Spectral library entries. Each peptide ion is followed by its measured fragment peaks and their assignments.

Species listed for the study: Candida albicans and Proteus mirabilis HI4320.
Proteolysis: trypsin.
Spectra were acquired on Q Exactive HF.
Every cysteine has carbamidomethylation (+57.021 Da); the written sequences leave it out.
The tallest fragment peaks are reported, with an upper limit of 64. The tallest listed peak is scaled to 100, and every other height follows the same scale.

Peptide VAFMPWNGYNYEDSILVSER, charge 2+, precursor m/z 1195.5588
120.081 100 immonium F
125.071 13
136.076 13 immonium Y
143.118 9 a2
159.092 14 immonium W
171.112 40 b2
175.119 27 y1
191.118 3 int(AF-CO)
197.128 3
201.124 3 int(SI)
203.118 8
209.128 6
217.082 3 int(SE)
219.113 5 int(AF)
251.121 6 int(FM-CO)
256.144 32 int(PW-CO)
268.165 5
273.159 32
279.116 5 int(FM)
284.139 32 int(PW)
301.127 4 int(WN)
301.166 8
303.178 4
304.161 4 y2
318.181 65 b3
335.135 4 int(NGY)
361.116 4
370.187 4
373.223 5
374.167 5 y3-NH3
391.193 41 y3
398.181 22 int(PWN)
415.179 4 int(MPW)
415.232 4
455.201 10 int(PWNG)
490.260 18 y4
573.241 5
590.266 10
601.234 3
603.347 25 y5
618.267 5 int(PWNGY)
715.277 3
716.430 6 y6
732.310 5 int(PWNGYN)
803.461 51 y7
901.463 3 y8-NH3
918.490 16 y8
1047.530 17 y9
1210.598 15 y10
1307.606 4 y11-NH3
1324.640 19 y11
1487.709 8 y12
1488.692 6
1544.720 24 y13
1546.700 6
1605.892 3
1641.735 5 y14-NH3
1658.762 19 y14
1660.746 6
1844.853 7 y15
1845.832 6
1924.840 5
1941.907 29 y16
1943.875 14
Probability correct: 0.99

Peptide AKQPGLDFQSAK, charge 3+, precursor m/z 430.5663
120.081 74 immonium F
126.055 7
129.066 7
129.102 100 y1-H2O
130.086 37 y1-NH3
136.076 7
141.102 10
143.118 15
147.113 51 y1
154.050 8
155.081 14 int(PG)
155.118 6
157.133 10
165.102 8
169.134 7
171.077 8
175.119 22
185.129 14
187.144 21
189.087 18
198.088 10 int(QS-H2O)
200.140 36 b2
205.097 10
208.108 8
209.092 9
215.140 6
216.098 7 int(QS)
217.081 13
218.150 19 y2
222.123 11
235.108 32 int(DF-CO)
240.134 8
251.151 7
257.161 6 int(KQ)
263.102 8 int(DF)
267.116 11
268.164 7 int(PGL)
276.133 9 int(FQ)
283.139 6 int(QPG)
285.156 7
287.135 6 int(QSA)
302.838 6
305.182 43 y3
310.187 9 b3-H2O
311.171 8 b3-NH3
328.199 34 b3
347.192 10
349.187 6
383.191 21 int(PGLD)
385.214 6
391.161 7 int(DFQ)
415.230 12 y4-H2O
416.214 28 y4-NH3
421.218 7
433.245 14 y4
439.230 9
460.274 7
464.260 7 b5-H2O
465.250 6 b5-NH3
482.274 15 b5
531.315 9
580.309 21 y5
644.395 8
695.337 24 y6
Probability correct: 0.99

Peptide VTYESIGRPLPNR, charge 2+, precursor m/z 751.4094
120.081 57
128.107 8
129.102 28
130.086 12
133.043 18
136.076 100 immonium Y
147.112 22
157.134 8
173.129 24 a2
175.119 55 y1
181.096 15
201.123 18 b2
203.085 12
204.135 14
215.138 32
237.126 11
240.134 7 int(SIG-H2O)
243.134 38
249.123 22
249.159 9
258.145 12 int(SIG)
263.086 13
265.117 25
275.171 13
276.156 10
277.117 21
280.111 41
289.161 8 y2
290.082 9
293.113 11
302.815 15
304.161 8
308.107 9
324.102 9
346.177 13 b3-H2O
362.135 9
369.186 20 y3-NH3
386.214 20 y3
407.195 13
437.150 8
478.232 15
505.300 11 y9^2
511.298 12
549.271 13
563.279 8
596.352 48 y5
620.310 7
632.325 10
636.288 9
731.395 21
742.904 11 precursor-NH3^2
792.443 30 y7-NH3
808.379 17
905.528 12 y8-NH3
906.461 10 b8
937.430 9
963.392 8
992.560 22 y9-NH3
1121.598 12 y10-NH3
1123.437 8
1244.617 8
1284.671 7 y11-NH3
1327.689 8 b12
1328.702 9 b12 isotope
Probability correct: 0.99

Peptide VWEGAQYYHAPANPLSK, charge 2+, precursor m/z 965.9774
127.087 80
129.103 51 y1-H2O
130.066 21
130.087 18 y1-NH3
132.081 18
136.075 33 immonium Y
143.118 11
147.113 17 y1
159.091 50 immonium W
169.098 11 int(AP)
171.113 10
183.150 22 int(PL-CO)
187.087 34
200.103 14 int(AQ)
209.104 12 int(HA)
211.145 18 int(PL)
212.103 11 int(NP)
216.135 12 y2-H2O
234.145 73 y2
257.124 16 int(GAQ)
258.110 10 int(EGA)
258.160 63 a2
283.140 27 int(PAN)
286.156 60 b2
298.177 19 int(PLS)
316.131 13 int(WE)
347.229 14 y3
354.180 10 int(APAN)
368.153 12
372.169 14 int(YHA)
373.150 15 int(WEG)
380.193 10 int(PANP)
415.199 11 b3
444.187 12 int(WEGA)
444.283 97 y4
464.188 12
491.236 17
493.275 11 int(PANPL)
531.217 9
535.230 12 int(YYHA)
543.258 13 b5
558.326 21 y5
629.367 11 y6
663.294 13
720.315 12
726.416 100 y7
791.358 19
797.452 50 y8
817.350 9 b7-NH3
818.363 9
834.378 12 b7
902.371 10
920.402 15
934.508 31 y9
955.411 9
1056.468 12
1097.563 10
1106.468 10
1134.495 14 b9
1205.525 24
1206.544 10
1260.623 10
1487.674 13 b13
1488.643 12
Probability correct: 0.99